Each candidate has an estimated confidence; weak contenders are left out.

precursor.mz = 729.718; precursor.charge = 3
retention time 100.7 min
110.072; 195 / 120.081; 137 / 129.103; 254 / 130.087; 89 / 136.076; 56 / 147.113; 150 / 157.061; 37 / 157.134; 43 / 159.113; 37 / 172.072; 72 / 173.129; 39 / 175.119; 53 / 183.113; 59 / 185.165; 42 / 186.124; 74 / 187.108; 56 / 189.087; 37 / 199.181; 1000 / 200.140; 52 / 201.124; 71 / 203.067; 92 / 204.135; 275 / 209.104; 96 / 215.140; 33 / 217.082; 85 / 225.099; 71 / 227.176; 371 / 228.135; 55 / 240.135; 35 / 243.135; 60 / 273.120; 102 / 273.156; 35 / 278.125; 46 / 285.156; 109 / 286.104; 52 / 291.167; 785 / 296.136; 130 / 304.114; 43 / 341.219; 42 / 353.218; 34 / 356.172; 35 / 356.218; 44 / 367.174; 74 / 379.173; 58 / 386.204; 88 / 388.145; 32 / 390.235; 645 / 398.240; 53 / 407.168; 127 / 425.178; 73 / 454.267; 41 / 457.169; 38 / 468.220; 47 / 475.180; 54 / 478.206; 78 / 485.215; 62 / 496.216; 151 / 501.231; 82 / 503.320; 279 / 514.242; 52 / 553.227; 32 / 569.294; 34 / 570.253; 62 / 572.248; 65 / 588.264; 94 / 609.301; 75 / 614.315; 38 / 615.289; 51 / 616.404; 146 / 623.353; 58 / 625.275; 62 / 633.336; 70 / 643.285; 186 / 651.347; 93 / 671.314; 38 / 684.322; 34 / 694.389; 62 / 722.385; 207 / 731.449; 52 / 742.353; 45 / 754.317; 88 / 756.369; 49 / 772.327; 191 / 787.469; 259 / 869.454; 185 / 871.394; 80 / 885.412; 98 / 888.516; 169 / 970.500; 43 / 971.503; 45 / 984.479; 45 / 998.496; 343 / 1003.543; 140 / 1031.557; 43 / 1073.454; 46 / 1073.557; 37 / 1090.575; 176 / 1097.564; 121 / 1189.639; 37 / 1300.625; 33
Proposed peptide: LLEASHAFEVSDTGNLIVSGK (confident)
Elemental formula: C96H155N25O33 | Matched intensity: 75% | Cleavages seen: 16 of 20 | Measured neutral mass: 2186.132 Da | Order not fixed by the main ion series: A4-H6, G14-N15
Ion assignments: 110.072 imm H; 120.081 imm F; 129.103 y1-H2O+; 130.087 y1-NH3+; 147.113 y1+; 172.072 internal-GN; 186.124 y2-H2O+; 187.108 y2-NH3+; 189.087 internal-DT-CO; 199.181 a2+; 200.140 internal-NL-CO; 203.067 internal-SD; 204.135 y2+; 209.104 internal-HA; 215.140 internal-LE-CO; 217.082 internal-DT; 225.099 internal-SH; 227.176 b2+; 228.135 internal-NL; 243.135 internal-LE; 273.120 internal-TGN; 273.156 y3-H2O+; 278.125 internal-ASH-H2O; 285.156 internal-GNL; 286.104 internal-SDT-H2O; 291.167 y3+; 296.136 internal-ASH; 304.114 internal-SDT; 341.219 internal-NLI; 356.172 internal-HAF; 356.218 b3+; 367.174 internal-ASHA; 386.204 internal-TGNL; 388.145 internal-DTGN; 390.235 y4+; 398.240 internal-GNLI; 425.178 internal-EASH; 485.215 internal-HAFE; 503.320 y5+; 616.404 y6+; 623.353 a6+; 633.336 b6-H2O+; 651.347 b6+; 694.389 a7+; 722.385 b7+; 787.469 y8+; 869.454 b8+; 888.516 y9+; 970.500 a9+; 971.503 a9+ isotope; 998.496 b9+; 1003.543 y10+; 1073.557 y11-NH3+; 1090.575 y11+; 1097.564 b10+; 1189.639 y12+

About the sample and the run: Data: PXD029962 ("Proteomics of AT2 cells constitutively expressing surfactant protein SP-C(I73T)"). The sample was sourced from Mus musculus. Sample conditions: strain: C57BL/6J; material: isolated lung alveolar type 2 cells; genotype: Sftpc I73T knock-in (I73T/CreERT). Proteins were proteolysed with trypsin. Fragmentation: HCD; instrument: Q Exactive HF.